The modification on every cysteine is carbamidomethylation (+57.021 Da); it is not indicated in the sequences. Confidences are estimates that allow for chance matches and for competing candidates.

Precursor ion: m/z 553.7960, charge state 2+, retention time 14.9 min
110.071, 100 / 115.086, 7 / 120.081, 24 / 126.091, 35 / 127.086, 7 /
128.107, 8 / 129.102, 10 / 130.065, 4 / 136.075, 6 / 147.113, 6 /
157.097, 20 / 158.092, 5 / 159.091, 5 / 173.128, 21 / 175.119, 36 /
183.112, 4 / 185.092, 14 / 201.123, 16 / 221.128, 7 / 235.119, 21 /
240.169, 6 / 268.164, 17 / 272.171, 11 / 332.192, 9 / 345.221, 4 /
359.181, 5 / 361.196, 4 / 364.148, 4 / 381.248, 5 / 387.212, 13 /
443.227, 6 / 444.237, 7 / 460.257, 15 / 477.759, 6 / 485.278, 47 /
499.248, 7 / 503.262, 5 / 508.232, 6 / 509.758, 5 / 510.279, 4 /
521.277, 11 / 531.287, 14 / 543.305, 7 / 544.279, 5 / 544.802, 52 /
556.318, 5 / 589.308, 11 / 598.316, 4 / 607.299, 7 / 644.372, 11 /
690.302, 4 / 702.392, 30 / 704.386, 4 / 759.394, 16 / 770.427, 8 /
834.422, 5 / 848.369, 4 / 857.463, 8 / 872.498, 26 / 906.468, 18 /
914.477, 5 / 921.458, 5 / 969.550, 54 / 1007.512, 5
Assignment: VTFDIAQGQK (very strong)
PTMs: none
Chemical formula: C49H79N13O16
Calculated monoisotopic mass: 1105.5768 Da
Precursor error: +0.6 ppm
Bonds covered: 8 of 9
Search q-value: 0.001
Measured neutral mass: 1105.577 Da
Interpreted peaks: 120.081 [imm. F]; 173.128 [a2]; 906.468 [y8]; 759.394 [y7]; 201.123 [b2]; 460.257 [y4]; 531.287 [y5]; 644.372 [y6]; 129.102 [y1-H2O]; 332.192 [y3]; 147.113 [y1]; 443.227 [y4-NH3]; 1007.512 [y9]; 183.112 [b2-H2O]

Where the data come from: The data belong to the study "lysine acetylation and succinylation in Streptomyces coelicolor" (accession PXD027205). Species sampled: Streptomyces coelicolor. The study maps lysine acetylation and succinylation in Streptomyces coelicolor and tests how deleting the sirtuin-type deacylases CobB1 and CobB2 changes them. Wild type was profiled for the acetylome, and wild type, ∆SccobB1 and ∆SccobB2 were quantified in three biological replicates after antibody enrichment of acetylated or succinylated peptides. Experimental condition: strain: M145; material: mycelium cells; medium: TSB with 50 mM glucose; time: log phase, 2 days. Protease: trypsin. Instrument = Q Exactive HF-X; fragmentation = HCD.